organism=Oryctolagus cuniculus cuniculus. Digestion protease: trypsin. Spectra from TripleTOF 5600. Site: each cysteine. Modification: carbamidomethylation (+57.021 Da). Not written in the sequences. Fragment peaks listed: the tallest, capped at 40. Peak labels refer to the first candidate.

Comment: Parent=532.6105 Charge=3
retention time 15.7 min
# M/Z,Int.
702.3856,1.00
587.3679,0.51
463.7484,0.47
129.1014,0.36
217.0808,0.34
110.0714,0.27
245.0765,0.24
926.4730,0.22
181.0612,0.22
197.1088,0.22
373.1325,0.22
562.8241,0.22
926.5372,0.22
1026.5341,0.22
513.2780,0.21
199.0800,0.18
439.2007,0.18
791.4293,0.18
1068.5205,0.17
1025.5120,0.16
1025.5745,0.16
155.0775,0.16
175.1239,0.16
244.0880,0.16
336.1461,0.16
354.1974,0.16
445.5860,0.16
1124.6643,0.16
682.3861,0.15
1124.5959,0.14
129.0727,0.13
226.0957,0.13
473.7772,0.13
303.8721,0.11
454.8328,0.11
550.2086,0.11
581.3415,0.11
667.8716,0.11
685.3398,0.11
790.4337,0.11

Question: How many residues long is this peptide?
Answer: The peptide is 14 residues long.

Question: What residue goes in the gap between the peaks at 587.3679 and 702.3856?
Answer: Between the peaks lies a gap of 115.0177, matching aspartate (D), for which the residue mass is 115.0269.

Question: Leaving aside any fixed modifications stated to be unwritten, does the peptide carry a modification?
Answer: Nope.

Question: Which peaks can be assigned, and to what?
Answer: 587.3679 y5 | 702.3856 y6 | 926.4730 y8 | 463.7484 y8²⁺ | 513.2780 y9²⁺ | 1124.5959 y10 | 245.0765 b2 | 373.1325 b3 | 667.8716 y12-NH3²⁺ | 439.2007 b8-NH3²⁺ | 217.0808 a2 | 110.0714 Imm-H

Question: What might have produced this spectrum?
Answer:
1. DEQVVVSHDGNLKR, confident, 99%